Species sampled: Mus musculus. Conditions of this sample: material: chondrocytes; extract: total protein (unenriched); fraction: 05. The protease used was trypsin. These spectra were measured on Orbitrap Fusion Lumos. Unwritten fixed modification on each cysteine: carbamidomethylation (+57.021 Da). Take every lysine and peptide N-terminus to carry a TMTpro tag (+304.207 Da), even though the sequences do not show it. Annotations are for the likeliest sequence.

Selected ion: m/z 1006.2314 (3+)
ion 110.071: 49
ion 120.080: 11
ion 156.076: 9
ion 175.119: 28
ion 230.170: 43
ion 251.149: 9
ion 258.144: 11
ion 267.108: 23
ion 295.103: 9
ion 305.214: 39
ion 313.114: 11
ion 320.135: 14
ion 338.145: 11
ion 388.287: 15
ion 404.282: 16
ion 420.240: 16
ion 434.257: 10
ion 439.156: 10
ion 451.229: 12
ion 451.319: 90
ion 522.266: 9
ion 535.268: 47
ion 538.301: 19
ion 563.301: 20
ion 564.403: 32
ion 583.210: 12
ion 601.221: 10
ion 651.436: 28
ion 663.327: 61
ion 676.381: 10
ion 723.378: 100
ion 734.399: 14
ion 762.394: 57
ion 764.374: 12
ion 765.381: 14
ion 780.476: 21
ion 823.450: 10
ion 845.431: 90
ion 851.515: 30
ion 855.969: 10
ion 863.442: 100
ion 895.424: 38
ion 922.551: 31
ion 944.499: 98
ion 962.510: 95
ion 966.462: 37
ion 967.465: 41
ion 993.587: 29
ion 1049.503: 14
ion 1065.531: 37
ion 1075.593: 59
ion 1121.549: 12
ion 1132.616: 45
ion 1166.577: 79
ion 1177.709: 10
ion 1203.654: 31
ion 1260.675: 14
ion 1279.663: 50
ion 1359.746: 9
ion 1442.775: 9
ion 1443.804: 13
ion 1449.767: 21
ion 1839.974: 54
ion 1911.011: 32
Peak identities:
b5	863.442
b6-18	944.499
b6	962.510
y1	451.319
b5-18	845.431
b3	663.327
b7	1075.593
b4	762.394
b15	1839.974
H immonium	110.071
b2	535.268
b8	1132.616
intact tag	305.214
y2	564.403
b16	1911.011
y6	922.551
b9	1203.654
y5	851.515
y7	993.587
y3	651.436
int. HE	267.108
y4	780.476
b1	420.240
a4	734.399
b10	1260.675
int. HEA-18	320.135
y11	1443.804
int. LHEA	451.229
int. HEA	338.145
int. GVT	258.144
b14^2+	855.969
y9	1177.709
b11	1359.746
b12-18	1442.775
int. LH	251.149
Ranking:
1. DDQVTVIGAGVTLHEALAAAESLK	almost certain, 99%
Chemical formula: C120[13C]14H224N30[15N]4O43
Theoretical neutral mass: 3015.6738 Da
Precursor mass error: -0.5 ppm
Share of listed intensity explained: 65%
Protein's organism: Mus musculus
Observed mass: 3015.672 Da